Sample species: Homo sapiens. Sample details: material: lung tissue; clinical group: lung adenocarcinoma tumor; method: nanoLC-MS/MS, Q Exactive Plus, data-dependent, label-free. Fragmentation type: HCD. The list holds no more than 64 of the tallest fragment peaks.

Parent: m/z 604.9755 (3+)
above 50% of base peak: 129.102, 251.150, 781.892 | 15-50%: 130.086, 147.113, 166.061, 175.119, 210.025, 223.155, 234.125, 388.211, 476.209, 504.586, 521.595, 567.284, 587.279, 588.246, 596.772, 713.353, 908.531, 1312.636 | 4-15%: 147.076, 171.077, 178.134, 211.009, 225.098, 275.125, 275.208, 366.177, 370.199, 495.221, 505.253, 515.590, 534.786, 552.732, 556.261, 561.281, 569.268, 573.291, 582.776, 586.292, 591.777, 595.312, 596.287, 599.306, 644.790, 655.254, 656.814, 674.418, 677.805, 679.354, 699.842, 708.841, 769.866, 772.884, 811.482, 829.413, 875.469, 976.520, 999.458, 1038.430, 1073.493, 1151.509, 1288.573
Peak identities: 147.113 -> y1 +K | 275.208 -> y2 +K | 674.418 -> y6 | 811.482 -> y7 +H | 908.531 -> y8 +P | 534.786 -> y9²⁺ +C[+57.0215] | 599.306 -> y10²⁺ +E | 1312.636 -> y11 +D | 656.814 -> y11²⁺ | 713.353 -> y12²⁺ +L | 781.892 -> y13²⁺ +H | 521.595 -> y13³⁺ | 567.284 -> y14³⁺ +H | 251.150 -> b2 +IH | 388.211 -> b3 +H | 677.805 -> b11²⁺ | 769.866 -> b13²⁺ +AL | 129.102 -> y1-H2O | 130.086 -> y1-NH3 | 772.884 -> y13-H2O²⁺ | 370.199 -> b3-H2O | 223.155 -> a2 | 225.098 -> HS internal | 275.125 -> HH internal | 366.177 -> HLD internal | 495.221 -> HLDE internal
Possible identities: {"IHHLDEC[+57.0215]PHSQALKK": "almost certain, 99%"}
Elemental formula: C78H125N25O23S | Theoretical neutral mass: 1811.9101 Da | Precursor mass error: -3.0 ppm | Matched intensity: 58% | Bond coverage: 12 of 14 | Source protein: Anterior gradient protein 2 homolog (AGR2, O95994) | Taxon: Homo sapiens | Measured neutral mass: 1811.905 Da | Order taken from the database: S10-Q11, A12-L13